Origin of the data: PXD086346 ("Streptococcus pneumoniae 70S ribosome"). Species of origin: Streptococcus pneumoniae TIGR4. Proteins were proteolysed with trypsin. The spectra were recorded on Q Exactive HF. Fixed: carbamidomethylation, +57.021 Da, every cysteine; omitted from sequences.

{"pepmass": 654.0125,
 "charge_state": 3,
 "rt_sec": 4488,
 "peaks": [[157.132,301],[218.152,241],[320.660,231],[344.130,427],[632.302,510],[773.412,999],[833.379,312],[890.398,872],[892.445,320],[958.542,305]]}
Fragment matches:
| m/z | ion |
|---|---|
| 218.15 | y2 |
| 632.30 | y6 |
| 833.38 | y9 |
| 890.40 | y10 |
| 773.41 | b7 |
Putative peptide: AFKPDTIIALGGGSPMDAAK
Certainty: very likely
Formula: C87H142N22O27S
Error: +1.1 ppm
Share of listed intensity explained: 65%
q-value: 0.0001
From protein: Aldehyde-alcohol dehydrogenase (adhE, A0A0H2URT2)
Protein positions: 549-568
Species: Streptococcus pneumoniae
Neutral mass: 1959.016 Da
Order not fixed by the main ion series: A1-I7, I8-L10, G12-S14, P15-A18, A19-K20